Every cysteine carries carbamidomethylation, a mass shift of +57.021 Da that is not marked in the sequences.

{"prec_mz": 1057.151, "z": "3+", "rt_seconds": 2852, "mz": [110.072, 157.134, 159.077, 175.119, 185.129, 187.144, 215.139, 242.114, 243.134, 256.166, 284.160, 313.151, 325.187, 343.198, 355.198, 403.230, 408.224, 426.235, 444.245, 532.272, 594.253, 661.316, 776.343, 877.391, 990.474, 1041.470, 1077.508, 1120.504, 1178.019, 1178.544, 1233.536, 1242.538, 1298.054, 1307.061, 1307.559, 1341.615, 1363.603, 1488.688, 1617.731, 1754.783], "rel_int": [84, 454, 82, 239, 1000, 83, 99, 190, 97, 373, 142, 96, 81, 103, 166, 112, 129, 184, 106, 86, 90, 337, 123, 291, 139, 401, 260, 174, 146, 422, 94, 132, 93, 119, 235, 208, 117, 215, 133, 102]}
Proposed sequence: LAASTLEEDGTPTEHEFYTSLTDEEVER (prob. 99%)
Ions assigned: 110.072 (H immonium), 157.134 (a2), 159.077 (int. AS), 175.119 (y1), 185.129 (b2), 187.144 (int. TL-CO), 215.139 (int. TL), 243.134 (int. LE), 256.166 (b3), 325.187 (b4-H2O), 343.198 (b4), 403.230 (y3), 426.235 (b5-H2O), 444.245 (b5), 532.272 (y4), 594.253 (int. PTEHE), 661.316 (y5), 776.343 (y6), 877.391 (y7), 990.474 (y8), 1041.470 (y17²⁺), 1077.508 (y9), 1120.504 (y19²⁺), 1178.019 (y20²⁺), 1233.536 (y21-H2O²⁺), 1242.538 (y21²⁺), 1298.054 (y22-H2O²⁺), 1307.061 (y22²⁺), 1307.559 (y22²⁺ 13C), 1341.615 (y11), 1363.603 (y23²⁺), 1488.688 (y12), 1617.731 (y13), 1754.783 (y14)

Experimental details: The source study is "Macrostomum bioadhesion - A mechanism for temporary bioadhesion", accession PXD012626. Sample origin: Macrostomum lignano. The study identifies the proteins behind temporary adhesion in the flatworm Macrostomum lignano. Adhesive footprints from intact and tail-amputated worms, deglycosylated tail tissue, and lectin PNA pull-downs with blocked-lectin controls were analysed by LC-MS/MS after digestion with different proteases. Conditions of this sample: strain: DV1; material: tail tissue; extract: deglycosylated. Digestion: trypsin. Instrument and fragmentation method: Q Exactive, HCD.